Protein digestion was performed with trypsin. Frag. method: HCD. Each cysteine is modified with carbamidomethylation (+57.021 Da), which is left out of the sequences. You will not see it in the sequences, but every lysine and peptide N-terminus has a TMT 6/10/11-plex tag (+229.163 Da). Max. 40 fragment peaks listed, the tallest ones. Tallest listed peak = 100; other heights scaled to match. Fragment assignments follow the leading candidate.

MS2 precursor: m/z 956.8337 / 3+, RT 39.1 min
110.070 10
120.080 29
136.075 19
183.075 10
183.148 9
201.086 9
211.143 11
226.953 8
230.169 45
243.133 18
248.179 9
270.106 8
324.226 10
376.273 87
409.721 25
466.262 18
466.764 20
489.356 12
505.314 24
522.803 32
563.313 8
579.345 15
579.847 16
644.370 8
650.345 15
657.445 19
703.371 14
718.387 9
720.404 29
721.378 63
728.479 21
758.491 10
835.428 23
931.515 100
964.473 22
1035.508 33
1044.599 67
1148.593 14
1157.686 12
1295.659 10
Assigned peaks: 376.273 (y1 +K) | 505.314 (y2 +E) | 720.404 (y4 +SQ) | 835.428 (y5 +D) | 964.473 (y6 +E) | 1035.508 (y7 +A) | 1148.593 (y8 +L) | 1295.659 (y9 +F) | 563.313 (b2 +WF) | 650.345 (b3 +S) | 721.378 (b4 +A) | 931.515 (b6 +PL) | 1044.599 (b7 +L) | 1157.686 (b8 +L) | 703.371 (b4-H2O) | 183.075 (internal EA-H2O) | 183.148 (internal PL-CO) | 201.086 (internal EA) | 211.143 (internal PL) | 243.133 (internal LE) | 324.226 (internal PLL) | 120.080 (imm F) | 230.169 (whole tag)
Call: WFSAPLLLEASEFLAEDSQEK
Conf.: 99%
Lower-ranked matches: none found
Modifications: only the fixed ones; Chemical formula: C127[13C]8H204N26[15N]2O40; Calculated mass: 2867.4999 Da; Precursor mass error: -7.2 ppm; Share of listed intensity explained: 72%; Bonds covered: 14 of 20; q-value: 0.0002; Order taken from the database: W1-F2, P5-L6, E9-E12, S18-Q19